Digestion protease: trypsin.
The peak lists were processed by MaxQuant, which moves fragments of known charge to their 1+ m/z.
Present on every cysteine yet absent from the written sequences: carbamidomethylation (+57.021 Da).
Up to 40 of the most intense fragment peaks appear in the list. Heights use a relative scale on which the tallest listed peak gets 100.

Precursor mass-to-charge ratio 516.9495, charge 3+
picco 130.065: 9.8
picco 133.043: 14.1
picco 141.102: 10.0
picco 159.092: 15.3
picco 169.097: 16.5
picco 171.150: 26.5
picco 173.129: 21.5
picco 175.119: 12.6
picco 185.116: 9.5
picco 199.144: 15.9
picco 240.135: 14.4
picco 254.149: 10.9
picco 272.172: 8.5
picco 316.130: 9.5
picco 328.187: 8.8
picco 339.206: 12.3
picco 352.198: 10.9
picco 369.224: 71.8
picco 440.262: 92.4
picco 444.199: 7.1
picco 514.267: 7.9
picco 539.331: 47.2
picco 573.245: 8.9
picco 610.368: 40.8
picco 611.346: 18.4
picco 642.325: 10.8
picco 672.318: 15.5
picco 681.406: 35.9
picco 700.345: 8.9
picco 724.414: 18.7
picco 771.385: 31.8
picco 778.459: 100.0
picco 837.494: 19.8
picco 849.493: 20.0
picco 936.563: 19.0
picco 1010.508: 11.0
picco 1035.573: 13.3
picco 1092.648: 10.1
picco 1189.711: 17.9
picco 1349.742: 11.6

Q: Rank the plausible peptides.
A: VVEWWAPAAVAPPR
Estimated probability: 0.99
Alternative assignments: none close

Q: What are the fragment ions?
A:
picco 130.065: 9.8 [?]
picco 133.043: 14.1 [?]
picco 141.102: 10.0 [internal AP-CO]
picco 159.092: 15.3 [imm(W)]
picco 169.097: 16.5 [internal AP]
picco 171.150: 26.5 [a2]
picco 173.129: 21.5 [?]
picco 175.119: 12.6 [y1]
picco 185.116: 9.5 [y3(2+)]
picco 199.144: 15.9 [b2]
picco 240.135: 14.4 [internal APA]
picco 254.149: 10.9 [?]
picco 272.172: 8.5 [y2]
picco 316.130: 9.5 [internal EW]
picco 328.187: 8.8 [b3]
picco 339.206: 12.3 [internal PAAV]
picco 352.198: 10.9 [y3-NH3]
picco 369.224: 71.8 [y3]
picco 440.262: 92.4 [y4]
picco 444.199: 7.1 [?]
picco 514.267: 7.9 [b4]
picco 539.331: 47.2 [y5]
picco 573.245: 8.9 [internal EWWA]
picco 610.368: 40.8 [y6]
picco 611.346: 18.4 [?]
picco 642.325: 10.8 [?]
picco 672.318: 15.5 [?]
picco 681.406: 35.9 [y7]
picco 700.345: 8.9 [b5]
picco 724.414: 18.7 [?]
picco 771.385: 31.8 [b6]
picco 778.459: 100.0 [y8]
picco 837.494: 19.8 [?]
picco 849.493: 20.0 [y9]
picco 936.563: 19.0 [?]
picco 1010.508: 11.0 [b9]
picco 1035.573: 13.3 [y10]
picco 1092.648: 10.1 [?]
picco 1189.711: 17.9 [?]
picco 1349.742: 11.6 [?]

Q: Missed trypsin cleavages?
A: None present.

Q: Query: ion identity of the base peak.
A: The ion at m/z 778.459 is y8, corresponding to the last 8 residues (PAAVAPPR), charge 1+.